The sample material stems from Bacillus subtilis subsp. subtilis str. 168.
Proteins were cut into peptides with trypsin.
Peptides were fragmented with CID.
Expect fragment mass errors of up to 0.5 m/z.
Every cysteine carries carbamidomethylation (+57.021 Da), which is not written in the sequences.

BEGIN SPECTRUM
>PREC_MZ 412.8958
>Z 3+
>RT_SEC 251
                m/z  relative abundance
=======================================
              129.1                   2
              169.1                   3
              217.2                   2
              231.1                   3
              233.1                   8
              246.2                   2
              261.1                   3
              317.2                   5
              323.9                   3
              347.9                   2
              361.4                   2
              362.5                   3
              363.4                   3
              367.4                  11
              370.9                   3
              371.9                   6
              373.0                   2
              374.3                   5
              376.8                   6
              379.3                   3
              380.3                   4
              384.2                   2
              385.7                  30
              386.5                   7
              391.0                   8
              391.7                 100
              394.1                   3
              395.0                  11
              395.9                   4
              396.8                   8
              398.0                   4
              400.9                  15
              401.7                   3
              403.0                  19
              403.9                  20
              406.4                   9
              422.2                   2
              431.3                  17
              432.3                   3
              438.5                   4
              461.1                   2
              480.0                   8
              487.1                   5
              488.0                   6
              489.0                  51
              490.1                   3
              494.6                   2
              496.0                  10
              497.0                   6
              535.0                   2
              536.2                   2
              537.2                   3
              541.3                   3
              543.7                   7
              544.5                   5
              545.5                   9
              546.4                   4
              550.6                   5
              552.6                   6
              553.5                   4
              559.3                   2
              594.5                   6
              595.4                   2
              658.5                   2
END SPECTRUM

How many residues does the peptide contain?
11 amino acid residues.

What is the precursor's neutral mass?
Multiplying (m/z − 1.00728) by 3 gives a neutral mass of 1235.666 Da.

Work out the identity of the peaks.
233.1	a2
246.2	y2
261.1	b2
317.2	y3
395.0	b7-H2O++
403.9	b7++
431.3	y4
432.3	y4 isotope
480.0	y9-H2O++
489.0	y9++
545.5	y10++
559.3	y5

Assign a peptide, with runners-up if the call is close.
M(+15.99)ITKTSKNAAR
Match confidence: 99%
Runners-up: none

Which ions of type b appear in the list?
b2 and b7.

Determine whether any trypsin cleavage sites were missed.
Number missed: 2, directly after K4 and K7.

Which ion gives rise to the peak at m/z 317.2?
Assignment for m/z 317.2: y3, i.e. the last 3 residues (AAR), charge 1+.

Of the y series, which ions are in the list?
y2, y3, y4, y5, y9 and y10.